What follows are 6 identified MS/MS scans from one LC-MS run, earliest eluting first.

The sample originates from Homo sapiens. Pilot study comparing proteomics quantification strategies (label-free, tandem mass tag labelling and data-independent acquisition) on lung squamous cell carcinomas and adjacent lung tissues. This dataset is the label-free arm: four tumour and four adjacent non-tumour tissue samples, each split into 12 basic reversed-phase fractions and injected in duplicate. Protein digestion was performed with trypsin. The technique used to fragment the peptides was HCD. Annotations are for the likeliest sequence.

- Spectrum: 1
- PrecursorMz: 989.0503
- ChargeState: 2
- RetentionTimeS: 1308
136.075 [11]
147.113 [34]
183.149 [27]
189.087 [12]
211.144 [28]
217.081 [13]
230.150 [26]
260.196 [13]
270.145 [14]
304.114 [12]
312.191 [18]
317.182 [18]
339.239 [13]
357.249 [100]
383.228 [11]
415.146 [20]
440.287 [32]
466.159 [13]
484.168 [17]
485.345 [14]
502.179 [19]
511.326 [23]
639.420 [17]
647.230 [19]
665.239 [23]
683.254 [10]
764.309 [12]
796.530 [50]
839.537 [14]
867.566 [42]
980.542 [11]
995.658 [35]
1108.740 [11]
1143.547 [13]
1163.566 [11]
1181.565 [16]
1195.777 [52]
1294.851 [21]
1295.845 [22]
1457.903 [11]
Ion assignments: {"136.075": "Imm-Y", "147.113": "y1", "183.149": "internal-PL-28", "189.087": "a2", "211.144": "internal-PL", "217.081": "b2", "230.150": "internal-TK", "260.196": "y2", "304.114": "a3", "312.191": "internal-PLT", "339.239": "y3-18", "357.249": "y3", "383.228": "internal-APLT", "415.146": "b4-18", "440.287": "internal-PLTK", "485.345": "y4", "502.179": "b5-18", "665.239": "b6-18", "683.254": "b6", "764.309": "b7-18", "796.530": "y7", "867.566": "y8", "980.542": "prec-17^2+", "995.658": "y9", "1108.740": "y10", "1163.566": "b11-18", "1181.565": "b11", "1195.777": "y11", "1294.851": "y12", "1295.845": "y12 M+1", "1457.903": "y13"}
Proposed sequence: ESDTSYVSLKAPLTKPLK (confident, 99%)
Molecular formula: C89H149N21O29; Cleavages seen: 12 of 17; From protein: C-reactive protein (CRP, P02741)

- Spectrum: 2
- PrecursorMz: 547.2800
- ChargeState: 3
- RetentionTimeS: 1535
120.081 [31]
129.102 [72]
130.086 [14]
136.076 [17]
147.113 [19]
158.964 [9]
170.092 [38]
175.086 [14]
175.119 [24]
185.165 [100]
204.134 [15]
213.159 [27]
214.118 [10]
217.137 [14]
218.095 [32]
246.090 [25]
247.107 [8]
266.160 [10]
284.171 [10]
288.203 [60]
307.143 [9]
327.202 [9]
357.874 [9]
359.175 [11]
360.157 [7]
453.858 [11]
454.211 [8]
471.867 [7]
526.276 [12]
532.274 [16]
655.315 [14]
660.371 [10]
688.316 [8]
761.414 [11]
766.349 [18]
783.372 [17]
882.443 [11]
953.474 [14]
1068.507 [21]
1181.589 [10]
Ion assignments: {"129.102": "y1-18", "130.086": "y1-17", "147.113": "y1", "185.165": "a2", "213.159": "b2", "266.160": "y2-18", "284.171": "y2", "327.202": "b3", "359.175": "internal-NML", "360.157": "internal-MLD", "526.276": "y4", "655.315": "y5", "766.349": "y6-17", "783.372": "y6", "882.443": "y7", "953.474": "y8", "1068.507": "y9", "1181.589": "y10"}
Proposed sequence: LVNMLDAVQENQHK at M+1 (fairly confident, 90%)
Molecular formula: C69H115N21O23S; Cleavages seen: 11 of 13; From protein: Caveolae-associated protein 2 (CAVIN2, O95810)

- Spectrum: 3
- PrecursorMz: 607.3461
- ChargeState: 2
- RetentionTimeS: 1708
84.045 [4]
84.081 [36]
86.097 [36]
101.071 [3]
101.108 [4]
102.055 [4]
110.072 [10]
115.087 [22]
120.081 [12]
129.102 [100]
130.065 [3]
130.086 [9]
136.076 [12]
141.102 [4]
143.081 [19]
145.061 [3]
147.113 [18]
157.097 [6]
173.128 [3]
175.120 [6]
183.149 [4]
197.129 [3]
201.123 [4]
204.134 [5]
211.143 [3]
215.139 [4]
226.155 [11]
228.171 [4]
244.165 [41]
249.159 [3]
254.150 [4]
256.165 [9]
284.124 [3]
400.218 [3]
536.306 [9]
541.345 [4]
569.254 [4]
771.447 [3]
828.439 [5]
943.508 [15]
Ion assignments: {"84.081": "Imm-K-17", "86.097": "Imm-L/I", "101.108": "Imm-K", "115.087": "a1", "129.102": "y1-18", "130.086": "y1-17", "143.081": "b1", "147.113": "y1", "226.155": "y2-18", "244.165": "y2", "254.150": "b2-17", "400.218": "internal-KGDV", "536.306": "y10^2+", "943.508": "y9"}
Proposed sequence: (carb)-VKGDVDISLPK (confident, 99%)
Molecular formula: C53H92N14O18; Cleavages seen: 4 of 10; From protein: Neuroblast differentiation-associated protein AHNAK (AHNAK, Q09666)

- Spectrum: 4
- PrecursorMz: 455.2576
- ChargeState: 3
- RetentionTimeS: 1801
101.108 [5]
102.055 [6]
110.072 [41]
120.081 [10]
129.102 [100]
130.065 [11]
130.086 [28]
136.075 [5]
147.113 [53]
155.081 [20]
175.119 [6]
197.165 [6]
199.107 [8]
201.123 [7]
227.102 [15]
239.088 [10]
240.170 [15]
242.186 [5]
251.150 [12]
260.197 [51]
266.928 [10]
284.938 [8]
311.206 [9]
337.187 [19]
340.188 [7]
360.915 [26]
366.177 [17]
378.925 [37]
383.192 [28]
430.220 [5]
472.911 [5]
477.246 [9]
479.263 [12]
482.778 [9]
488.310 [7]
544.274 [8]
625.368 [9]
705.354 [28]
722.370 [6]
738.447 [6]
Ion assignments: {"101.108": "Imm-K", "102.055": "Imm-E", "110.072": "Imm-H", "129.102": "y1-18", "130.086": "y1-17", "147.113": "y1", "242.186": "y2-18", "260.197": "y2", "340.188": "internal-PEL", "366.177": "internal-HLD", "383.192": "b3-17", "430.220": "b7-17^2+", "477.246": "internal-PELH", "479.263": "b4-18", "482.778": "y8^2+", "488.310": "y4", "544.274": "b9-17^2+", "625.368": "y5", "705.354": "internal-PELHLD", "722.370": "b6-17", "738.447": "y6"}
Proposed sequence: (carb)-KLDPELHLDIK (confident, 99%)
Molecular formula: C61H102N16O19; Cleavages seen: 6 of 10; From protein: Interleukin enhancer-binding factor 2 (ILF2, Q12905)

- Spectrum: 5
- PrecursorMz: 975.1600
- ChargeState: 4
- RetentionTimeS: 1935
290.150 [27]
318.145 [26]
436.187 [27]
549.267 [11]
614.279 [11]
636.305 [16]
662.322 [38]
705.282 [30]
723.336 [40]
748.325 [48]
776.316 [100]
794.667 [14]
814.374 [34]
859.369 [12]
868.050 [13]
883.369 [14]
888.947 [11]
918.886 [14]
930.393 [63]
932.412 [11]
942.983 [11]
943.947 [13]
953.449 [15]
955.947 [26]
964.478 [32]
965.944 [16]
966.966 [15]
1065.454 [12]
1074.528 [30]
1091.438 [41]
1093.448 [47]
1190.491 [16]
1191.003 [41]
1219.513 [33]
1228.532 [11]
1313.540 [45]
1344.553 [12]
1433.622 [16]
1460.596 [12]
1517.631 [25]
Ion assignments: {"318.145": "internal-PGY", "436.187": "y3", "549.267": "y4", "636.305": "y5", "705.282": "b5", "723.336": "y6", "748.325": "a6", "776.316": "b6", "883.369": "y15^2+", "918.886": "y16^2+", "930.393": "b8", "964.478": "y9", "1065.454": "a9", "1091.438": "y19^2+", "1093.448": "b9", "1190.491": "y21^2+", "1191.003": "y21^2+ M+1", "1313.540": "b11", "1460.596": "b12", "1517.631": "b13"}
Proposed sequence: RC(cam)DLC(cam)APGYYGFGPTGC(cam)QAC(cam)QC(cam)SHEGALSSLC(cam)EK at M+1 (fairly confident, 90%)
Molecular formula: C159H242N48O55S6; Cleavages seen: 15 of 33; From protein: Laminin subunit beta-2 (LAMB2, P55268)

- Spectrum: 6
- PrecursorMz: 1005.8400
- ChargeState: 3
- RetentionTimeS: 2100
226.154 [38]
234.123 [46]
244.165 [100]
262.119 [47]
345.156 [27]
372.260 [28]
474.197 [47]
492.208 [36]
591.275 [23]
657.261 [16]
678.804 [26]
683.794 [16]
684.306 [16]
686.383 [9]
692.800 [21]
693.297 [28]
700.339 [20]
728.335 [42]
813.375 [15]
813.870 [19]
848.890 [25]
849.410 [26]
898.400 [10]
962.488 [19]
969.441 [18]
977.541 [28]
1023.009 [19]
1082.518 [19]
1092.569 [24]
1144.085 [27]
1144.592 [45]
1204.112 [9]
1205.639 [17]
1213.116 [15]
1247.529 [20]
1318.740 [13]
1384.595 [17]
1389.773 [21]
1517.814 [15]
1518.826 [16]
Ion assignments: {"226.154": "y2-18", "234.123": "a2", "244.165": "y2", "262.119": "b2", "345.156": "b3-18", "372.260": "y3", "474.197": "b4-18", "492.208": "b4", "591.275": "b5", "657.261": "internal-PDYGSH", "683.794": "b12-18^2+", "686.383": "y6", "692.800": "b12^2+", "693.297": "b12^2+ M+1", "700.339": "a6", "728.335": "b6", "813.375": "b14^2+", "813.870": "b14^2+ M+1", "848.890": "b15^2+", "977.541": "y8", "1092.569": "y9", "1144.085": "y20^2+", "1144.592": "y20^2+ M+1", "1204.112": "y21-17^2+", "1205.639": "y10", "1247.529": "b11", "1318.740": "y11", "1384.595": "b12", "1389.773": "y12"}
Proposed sequence: NFTEVHPDYGSHIQALLDKYNAEKPK at M+1 (fairly confident, 90%)
Molecular formula: C136H204N36O42; Cleavages seen: 14 of 25; From protein: Catalase (CAT, P04040)